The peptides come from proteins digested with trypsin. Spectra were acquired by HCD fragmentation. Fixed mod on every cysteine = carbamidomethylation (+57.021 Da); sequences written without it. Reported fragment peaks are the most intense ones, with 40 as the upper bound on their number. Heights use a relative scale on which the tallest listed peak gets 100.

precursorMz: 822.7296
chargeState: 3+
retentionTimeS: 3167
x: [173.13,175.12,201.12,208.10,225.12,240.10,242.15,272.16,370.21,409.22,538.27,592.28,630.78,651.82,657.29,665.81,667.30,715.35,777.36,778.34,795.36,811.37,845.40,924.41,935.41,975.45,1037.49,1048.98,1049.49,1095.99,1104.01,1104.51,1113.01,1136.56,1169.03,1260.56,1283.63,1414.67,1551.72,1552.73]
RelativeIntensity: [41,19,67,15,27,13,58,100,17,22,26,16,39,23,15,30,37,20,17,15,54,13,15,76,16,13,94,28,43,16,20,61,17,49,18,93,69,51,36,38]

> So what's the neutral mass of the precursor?
2465.167 Da, from (m/z − 1.00728) × 3.

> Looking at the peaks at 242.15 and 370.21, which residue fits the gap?
They sit 128.06 apart, and that matches glutamine (Q) (residue mass 128.06).

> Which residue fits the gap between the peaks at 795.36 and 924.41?
Peak-to-peak difference 129.05; matches glutamate (E), residue mass 129.04.

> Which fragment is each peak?
175.12 y1+ +R, 409.22 y3+ +YA, 538.27 y4+ +E, 667.30 y5+ +E, 795.36 y6+ +Q, 924.41 y7+ +E, 1037.49 y8+ +L, 1136.56 y9+ +V, 1283.63 y10+ +F, 1414.67 y11+ +M, 1551.72 y12+ +H, 975.45 y15++ +FNH, 1048.98 y16++ +F, 1113.01 y17++ +Q, 242.15 b2+ +LQ, 370.21 b3+ +Q, 592.28 b9++, 665.81 b10++ +F, 715.35 b11++ +V, 777.36 y6-H2O+, 778.34 y6-NH3+, 1104.01 y17-H2O++, 1104.51 y17-NH3++, 225.12 b2-NH3+, 1049.49 y16++ isotope, 1552.73 y12+ isotope

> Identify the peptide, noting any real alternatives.
LQQFFNHHMFVLEQEEYAR (confidence 99%)

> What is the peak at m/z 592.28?
The signal at m/z 592.28 corresponds to b9++, namely the first 9 residues (LQQFFNHHM), charge 2+.

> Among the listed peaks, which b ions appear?
b2, b3, b9, b10 and b11.

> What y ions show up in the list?
y1, y3, y4, y5, y6, y7, y8, y9, y10, y11, y12, y15, y16 and y17.

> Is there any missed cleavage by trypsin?
None were missed.